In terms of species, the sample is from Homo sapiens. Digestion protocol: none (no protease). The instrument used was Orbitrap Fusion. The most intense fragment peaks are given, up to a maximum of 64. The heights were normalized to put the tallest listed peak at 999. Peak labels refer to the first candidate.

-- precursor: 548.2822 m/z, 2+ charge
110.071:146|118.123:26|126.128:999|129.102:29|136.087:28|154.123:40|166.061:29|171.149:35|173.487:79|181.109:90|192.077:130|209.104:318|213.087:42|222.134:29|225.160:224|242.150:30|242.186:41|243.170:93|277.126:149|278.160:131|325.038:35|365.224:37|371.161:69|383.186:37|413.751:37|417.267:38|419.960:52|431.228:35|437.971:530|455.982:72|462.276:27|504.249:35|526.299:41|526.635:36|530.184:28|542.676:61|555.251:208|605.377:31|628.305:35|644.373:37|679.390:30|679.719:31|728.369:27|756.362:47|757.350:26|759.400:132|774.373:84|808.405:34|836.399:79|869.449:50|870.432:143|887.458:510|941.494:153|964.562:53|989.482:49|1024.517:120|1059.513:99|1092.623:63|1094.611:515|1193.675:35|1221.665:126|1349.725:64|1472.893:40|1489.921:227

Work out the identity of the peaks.
y5 = 644.373, y6 +D = 759.400, y7 +Q = 887.458, y8 +H = 1024.517, b2 +AH = 209.104, b7 = 836.399, y2-H2O = 242.150, y7-H2O = 869.449, y7-NH3 = 870.432, y8-NH3^2 = 504.249, a2 = 181.109, a7 = 808.405, imm(H) = 110.071

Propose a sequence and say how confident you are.
AHQDRVEQI, 99%

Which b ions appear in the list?
b2 and b7.

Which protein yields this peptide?
Alpha-actinin-1 (ACTN1, P12814), residues 446 to 454 (shared; other genes: 2).